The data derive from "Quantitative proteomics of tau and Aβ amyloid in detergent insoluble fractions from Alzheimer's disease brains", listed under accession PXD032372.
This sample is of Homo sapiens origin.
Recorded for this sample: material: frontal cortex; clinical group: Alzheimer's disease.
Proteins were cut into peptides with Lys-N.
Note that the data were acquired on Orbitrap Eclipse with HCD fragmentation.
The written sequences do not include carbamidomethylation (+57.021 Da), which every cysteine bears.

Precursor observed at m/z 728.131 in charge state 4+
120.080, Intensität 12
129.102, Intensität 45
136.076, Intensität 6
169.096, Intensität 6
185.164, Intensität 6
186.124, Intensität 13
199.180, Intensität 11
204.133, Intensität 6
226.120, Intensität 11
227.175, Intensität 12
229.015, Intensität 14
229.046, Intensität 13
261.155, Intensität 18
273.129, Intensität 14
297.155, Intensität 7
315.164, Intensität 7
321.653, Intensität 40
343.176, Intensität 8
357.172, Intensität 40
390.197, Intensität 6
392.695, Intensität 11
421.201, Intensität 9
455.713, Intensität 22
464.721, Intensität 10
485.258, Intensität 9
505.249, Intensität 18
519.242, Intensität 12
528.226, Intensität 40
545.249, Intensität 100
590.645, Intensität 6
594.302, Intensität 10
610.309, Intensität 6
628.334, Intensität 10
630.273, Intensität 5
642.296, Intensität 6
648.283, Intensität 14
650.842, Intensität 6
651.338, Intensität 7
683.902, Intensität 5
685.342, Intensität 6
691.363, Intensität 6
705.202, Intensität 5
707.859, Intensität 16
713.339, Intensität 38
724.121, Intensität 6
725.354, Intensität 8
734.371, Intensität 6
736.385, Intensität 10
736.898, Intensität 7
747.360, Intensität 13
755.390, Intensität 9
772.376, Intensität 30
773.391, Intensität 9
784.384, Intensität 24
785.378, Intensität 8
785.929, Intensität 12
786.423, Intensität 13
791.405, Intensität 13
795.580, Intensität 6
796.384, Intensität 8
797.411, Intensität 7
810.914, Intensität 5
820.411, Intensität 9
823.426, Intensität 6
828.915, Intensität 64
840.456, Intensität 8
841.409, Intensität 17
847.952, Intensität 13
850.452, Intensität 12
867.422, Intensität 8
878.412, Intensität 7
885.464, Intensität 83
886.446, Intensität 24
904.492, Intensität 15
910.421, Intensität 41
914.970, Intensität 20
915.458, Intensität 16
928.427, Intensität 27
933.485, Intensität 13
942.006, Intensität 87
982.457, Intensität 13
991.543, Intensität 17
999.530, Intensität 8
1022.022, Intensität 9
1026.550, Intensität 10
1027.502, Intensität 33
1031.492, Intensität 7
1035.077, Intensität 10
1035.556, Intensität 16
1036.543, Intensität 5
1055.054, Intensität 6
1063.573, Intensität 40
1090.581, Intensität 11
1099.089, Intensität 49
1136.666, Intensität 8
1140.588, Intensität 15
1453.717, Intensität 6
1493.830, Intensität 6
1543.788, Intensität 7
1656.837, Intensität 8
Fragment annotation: 120.08 (immonium F), 169.10 (internal PA), 186.12 (y2-H2O), 199.18 (internal IL-CO), 204.13 (y2), 227.18 (internal IL), 261.16 (y3), 273.13 (b5++), 297.16 (internal PAAG), 321.65 (b6++), 357.17 (b7++), 390.20 (y4), 392.70 (b8++), 421.20 (b9++), 455.71 (b10-H2O++), 464.72 (b10++), 505.25 (b11-H2O++), 519.24 (y5), 528.23 (b5-NH3), 545.25 (b5), 590.65 (y15+++), 594.30 (y10++), 628.33 (y16+++), 630.27 (y6-H2O), 642.30 (b6), 648.28 (y6), 650.84 (y11++), 651.34 (y11++ M+1), 685.34 (a7), 707.86 (y12++), 713.34 (b7), 747.36 (y7), 772.38 (y13++), 784.38 (b8), 820.41 (y14-NH3++), 828.92 (y14++), 841.41 (b9), 885.46 (y15++), 910.42 (b10-H2O), 928.43 (b10), 933.49 (y16-NH3++), 942.01 (y16++), 991.54 (y17++), 1026.55 (y18-NH3++), 1027.50 (b11), 1031.49 (y9), 1055.05 (y19-NH3++), 1063.57 (y19++), 1090.58 (y20-NH3++), 1099.09 (y20++), 1140.59 (b12), 1656.84 (y14)
What it could be:
  KACANPAAGSVILLENLRFHVEEEGKG (prob. 99%)
Formula: C126H205N37O40S
Calculated mass: 2908.4865 Da
Intensity explained: 70%
Bond coverage: 20 of 26
Neutral mass: 2908.495 Da